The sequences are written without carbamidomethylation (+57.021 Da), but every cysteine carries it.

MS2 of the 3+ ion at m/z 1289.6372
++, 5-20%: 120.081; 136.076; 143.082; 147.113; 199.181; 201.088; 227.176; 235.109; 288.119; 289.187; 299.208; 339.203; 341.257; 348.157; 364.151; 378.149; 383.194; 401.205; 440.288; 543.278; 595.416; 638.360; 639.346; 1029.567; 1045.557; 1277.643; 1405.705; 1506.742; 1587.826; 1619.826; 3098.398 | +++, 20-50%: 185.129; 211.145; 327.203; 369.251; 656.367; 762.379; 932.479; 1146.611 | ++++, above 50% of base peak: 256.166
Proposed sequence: AAILADTIAEYAEFFSFGTNDLTQMTLGISRDDAAK
Confidence: strong, 90%
Modified residues: none
Molecular formula: C171H264N42O58S
Intensity explained: 77%
Backbone bonds with an ion: 16 of 35
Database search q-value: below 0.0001
Precursor neutral mass: 3865.890 Da
Order not shown by the fragments: D6-T7, A9-D21, G28-I29, S30-D33
Interpreted peaks:
immonium F	120.08
immonium Y	136.08
b2+	143.08
y1+	147.11
internal AI	185.13
internal IL-CO	199.18
internal AE	201.09
internal IL	227.18
internal YA	235.11
b3+	256.17
internal ADT	288.12
y3+	289.19
a4+	341.26
internal AEF	348.16
internal AEY	364.15
b4+	369.25
internal LADT	401.21
b5+	440.29
b7-H2O+	638.36
b7+	656.37
y7+	762.38
y9+	932.48
y10+	1045.56
y11+	1146.61
y12+	1277.64
y13+	1405.71
y14+	1506.74
y15+	1619.83
y28+	3098.40

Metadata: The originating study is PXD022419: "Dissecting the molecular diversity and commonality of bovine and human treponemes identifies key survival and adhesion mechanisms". Conditions of this sample: material: cell pellet. Protease: trypsin. What were the spectra measured on? Q Exactive.